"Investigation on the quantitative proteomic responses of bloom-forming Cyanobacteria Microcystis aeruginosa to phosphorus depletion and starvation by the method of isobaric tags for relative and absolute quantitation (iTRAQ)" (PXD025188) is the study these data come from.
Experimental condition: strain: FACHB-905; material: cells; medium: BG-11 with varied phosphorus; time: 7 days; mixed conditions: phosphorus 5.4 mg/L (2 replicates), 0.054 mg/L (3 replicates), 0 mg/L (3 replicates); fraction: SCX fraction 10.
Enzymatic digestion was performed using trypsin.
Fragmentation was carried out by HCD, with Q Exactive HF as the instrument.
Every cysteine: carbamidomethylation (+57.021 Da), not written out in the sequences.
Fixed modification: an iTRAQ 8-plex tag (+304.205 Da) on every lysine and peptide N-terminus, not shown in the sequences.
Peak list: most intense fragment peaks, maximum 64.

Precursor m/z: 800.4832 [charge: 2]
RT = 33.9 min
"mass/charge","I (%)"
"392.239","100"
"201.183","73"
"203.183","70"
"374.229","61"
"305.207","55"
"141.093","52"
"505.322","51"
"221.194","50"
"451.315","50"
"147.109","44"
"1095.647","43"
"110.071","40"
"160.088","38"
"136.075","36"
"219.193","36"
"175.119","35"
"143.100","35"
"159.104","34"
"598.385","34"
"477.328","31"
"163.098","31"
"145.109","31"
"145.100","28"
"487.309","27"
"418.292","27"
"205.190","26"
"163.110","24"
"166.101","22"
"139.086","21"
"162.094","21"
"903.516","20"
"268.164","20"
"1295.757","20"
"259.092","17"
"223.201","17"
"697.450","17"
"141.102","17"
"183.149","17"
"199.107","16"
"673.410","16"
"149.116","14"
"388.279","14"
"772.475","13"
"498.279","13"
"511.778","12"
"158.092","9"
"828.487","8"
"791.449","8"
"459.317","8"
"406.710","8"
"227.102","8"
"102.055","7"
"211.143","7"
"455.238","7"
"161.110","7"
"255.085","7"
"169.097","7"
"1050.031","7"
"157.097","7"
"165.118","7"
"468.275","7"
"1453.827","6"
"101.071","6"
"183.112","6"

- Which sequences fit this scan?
  SIPAVMVFK
Confidence: secure, 99%
Other possibilities: none

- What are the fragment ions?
  451.315 = y1; 598.385 = y2; 697.450 = y3; 828.487 = y4; 1095.647 = y7; 392.239 = b1; 505.322 = b2; 673.410 = b4; 772.475 = b5; 903.516 = b6; 487.309 = b2-H2O; 477.328 = a2; 268.164 = int. PAV; 305.207 = cleaved tag

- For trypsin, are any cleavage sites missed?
  No missed sites.